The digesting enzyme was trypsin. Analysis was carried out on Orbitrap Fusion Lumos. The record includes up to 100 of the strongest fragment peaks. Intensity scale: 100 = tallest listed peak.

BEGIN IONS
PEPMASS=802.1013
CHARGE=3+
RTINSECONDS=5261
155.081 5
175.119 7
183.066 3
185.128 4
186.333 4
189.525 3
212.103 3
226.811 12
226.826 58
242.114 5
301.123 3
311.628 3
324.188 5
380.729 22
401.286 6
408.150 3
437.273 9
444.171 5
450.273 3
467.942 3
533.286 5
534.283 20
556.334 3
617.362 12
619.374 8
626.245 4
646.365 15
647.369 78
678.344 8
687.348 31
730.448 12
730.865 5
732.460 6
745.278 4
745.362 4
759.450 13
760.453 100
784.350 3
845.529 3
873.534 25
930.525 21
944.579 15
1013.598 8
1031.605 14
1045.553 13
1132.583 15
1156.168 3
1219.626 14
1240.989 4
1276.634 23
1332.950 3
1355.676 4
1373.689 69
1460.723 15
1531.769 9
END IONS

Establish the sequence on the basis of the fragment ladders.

The precursor ion at m/z 802.1013 carries charge 3+, so its neutral mass is 2403.282 Da.

Reading the y ions from the C-terminus, with water plus a proton (19.018) as the start:
y1 175.119: +156.101 = R
y3 401.286: +226.167 = a mass that would fit L/I + L/I
y5 617.362: +216.076 = possibly C + L/I, or D + T, or E + S (order not shown)
y6 730.448: +113.086 = L/I
y8 930.525: +200.077 = possibly A + E, or C + P (order not shown)
y9 1045.553: +115.028 = D
y10 1132.583: +87.030 = S
y11 1219.626: +87.043 = S
y12 1276.634: +57.008 = G
y13 1373.689: +97.055 = P
y14 1460.723: +87.034 = S
y15 1531.769: +71.046 = A
Remaining mass between the last y ion and MH+: 872.52 = a stretch that the mass alone does not identify

Beginning at a proton (1.007), read the b ions from the N-terminus:
b2 534.283: +533.276 = possibly D + N, after taking off the terminal +304.21 (order not shown)
b3 647.369: +113.086 = L/I
b4 760.453: +113.084 = L/I
b5 873.534: +113.081 = L/I
b6 944.579: +71.045 = A
b7 1031.605: +87.026 = S

Result: {533.276}LLLASPGSSD{200.077}L{216.076}{226.167}R, incomplete where a mass is shown. Mass does not tell L from I, so L stands for either.

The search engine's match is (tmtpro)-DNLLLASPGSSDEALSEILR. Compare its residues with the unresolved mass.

(tmtpro)-DN accounts for the 533.276 gap (calc. 533.277).
EA accounts for the 200.077 gap (calc. 200.080).
SE accounts for the 216.076 gap (calc. 216.075).
IL accounts for the 226.167 gap (calc. 226.168).
Calculated mass 2403.282 Da; observed 2403.282 Da.

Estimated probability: 99%
Ion assignments: 155.081 = int PG, 175.119 = y1, 185.128 = int LA, 242.114 = int SPG, 401.286 = y3, 444.171 = int PGSSD, 534.283 = b2, 617.362 = y5, 619.374 = a3, 647.369 = b3, 678.344 = y13-H2O²⁺, 687.348 = y13²⁺, 730.448 = y6, 730.865 = y14²⁺, 732.460 = a4, 760.453 = b4, 873.534 = b5, 930.525 = y8, 944.579 = b6, 1013.598 = b7-H2O, 1031.605 = b7, 1045.553 = y9, 1132.583 = y10, 1219.626 = y11, 1276.634 = y12, 1355.676 = y13-H2O, 1373.689 = y13, 1460.723 = y14, 1531.769 = y15